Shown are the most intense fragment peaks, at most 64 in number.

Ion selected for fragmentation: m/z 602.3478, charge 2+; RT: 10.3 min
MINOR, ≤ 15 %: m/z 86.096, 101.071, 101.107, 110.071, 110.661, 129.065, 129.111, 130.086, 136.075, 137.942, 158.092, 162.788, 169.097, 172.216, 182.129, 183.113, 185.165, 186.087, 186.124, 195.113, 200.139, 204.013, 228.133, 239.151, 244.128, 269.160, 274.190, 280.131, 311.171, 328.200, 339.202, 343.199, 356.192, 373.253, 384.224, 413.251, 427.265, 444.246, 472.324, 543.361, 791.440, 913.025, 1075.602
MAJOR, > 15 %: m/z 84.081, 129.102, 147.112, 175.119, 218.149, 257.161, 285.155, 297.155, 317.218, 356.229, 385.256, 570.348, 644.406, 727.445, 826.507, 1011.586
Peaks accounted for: 175.119: y1+, 274.190: y2+, 373.253: y3+, 472.324: y4+, 543.361: y5+, 644.406: y6+, 791.440: y7+, 1075.602: y10+, 186.124: b2+, 413.251: b4+, 158.092: y1-NH3+, 257.161: y2-NH3+, 356.229: y3-NH3+, 727.445: y7-CH4SO+, 169.097: b2-NH3+, 297.155: b3-NH3+, 101.107: a1+, 385.256: a4+, 570.348: precursor-CH4SO++, 285.155: int GQV, 84.081: K-NH3 immonium, 101.071: Q immonium
Matches:
1. KGQVM(ox)TAVVVR (prob. 99%)
Modifications: oxidation on M5
Formula: C51H94N16O15S
Calculated mass: 1202.6805 Da
Precursor mass error: +0.4 ppm
Bonds covered: 9 of 10
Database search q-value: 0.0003
Observed mass: 1202.681 Da

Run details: Proteins were cut into peptides with trypsin. The peptide ions were fragmented by HCD; the mass spectrometer was Q Exactive.